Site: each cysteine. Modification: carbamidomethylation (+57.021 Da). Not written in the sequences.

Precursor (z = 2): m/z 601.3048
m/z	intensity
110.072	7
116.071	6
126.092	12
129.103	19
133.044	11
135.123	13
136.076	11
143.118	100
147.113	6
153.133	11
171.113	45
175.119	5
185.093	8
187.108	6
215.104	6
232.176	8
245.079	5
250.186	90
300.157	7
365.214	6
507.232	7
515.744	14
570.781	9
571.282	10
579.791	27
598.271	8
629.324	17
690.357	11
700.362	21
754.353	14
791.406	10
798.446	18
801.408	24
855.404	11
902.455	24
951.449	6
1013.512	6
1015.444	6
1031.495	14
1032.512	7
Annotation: 153.13 [y1], 250.19 [y2], 365.21 [y3], 629.32 [y5], 700.36 [y6], 801.41 [y7], 902.46 [y8], 1031.50 [y9], 171.11 [b2], 300.16 [b3], 135.12 [y1-H2O], 232.18 [y2-H2O], 143.12 [a2], 136.08 [imm(Y)]
What it could be:
1. GLETTATYDPK(+6) | very high, 99%
Modified residues: a heavy SILAC label on K11
Monoisotopic mass: 1200.5970 Da
Precursor mass error: -1.6 ppm
Explained intensity: 61%
Cleavages seen: 8 of 10
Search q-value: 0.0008

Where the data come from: The sample under study is from Mus musculus. Protease used: trypsin. Instrument and fragmentation method: Orbitrap Exploris 480, HCD.